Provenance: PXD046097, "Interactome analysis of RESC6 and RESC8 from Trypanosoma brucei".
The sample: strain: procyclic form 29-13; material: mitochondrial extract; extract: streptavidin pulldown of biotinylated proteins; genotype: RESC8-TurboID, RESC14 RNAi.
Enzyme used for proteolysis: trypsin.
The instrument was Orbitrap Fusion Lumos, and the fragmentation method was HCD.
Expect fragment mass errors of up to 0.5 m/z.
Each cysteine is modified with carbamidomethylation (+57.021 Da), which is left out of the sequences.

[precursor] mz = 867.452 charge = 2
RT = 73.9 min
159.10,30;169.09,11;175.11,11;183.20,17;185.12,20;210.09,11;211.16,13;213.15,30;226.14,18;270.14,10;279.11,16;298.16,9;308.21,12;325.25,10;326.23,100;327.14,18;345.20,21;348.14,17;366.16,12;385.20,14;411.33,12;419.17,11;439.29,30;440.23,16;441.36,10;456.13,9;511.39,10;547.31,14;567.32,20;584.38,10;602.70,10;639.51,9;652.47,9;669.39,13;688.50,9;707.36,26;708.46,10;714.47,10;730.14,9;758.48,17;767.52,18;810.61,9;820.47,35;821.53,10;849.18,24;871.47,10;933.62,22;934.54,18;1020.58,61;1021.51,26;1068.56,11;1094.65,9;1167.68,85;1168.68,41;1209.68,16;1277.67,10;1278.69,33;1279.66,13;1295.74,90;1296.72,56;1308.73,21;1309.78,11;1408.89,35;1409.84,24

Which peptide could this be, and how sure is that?
1. DPLLQFSLLCSDVAR (99%)

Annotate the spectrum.
175.11 (y1); 185.12 (a2); 213.15 (b2); 298.16 (a3); 308.21 (b3-18); 326.23 (b3); 345.20 (y3); 411.33 (a4); 439.29 (b4); 547.31 (y5); 567.32 (b5); 584.38 (y10^2+); 707.36 (y6); 708.46 (y6 13C); 714.47 (b6); 820.47 (y7); 821.53 (y7 13C); 933.62 (y8); 1020.58 (y9); 1021.51 (y9 13C); 1167.68 (y10); 1168.68 (y10 13C); 1277.67 (y11-18); 1278.69 (y11-17); 1279.66 (y11-17 13C); 1295.74 (y11); 1296.72 (y11 13C); 1408.89 (y12); 1409.84 (y12 13C)

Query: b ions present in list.
b2, b3, b4, b5 and b6.

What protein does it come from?
Prokaryotic-type class I peptide chain release factors domain-containing protein (Tb10.70.7440, Q38CG3), residues 320 to 334.

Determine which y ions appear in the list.
y1, y3, y5, y6, y7, y8, y9, y10, y11 and y12.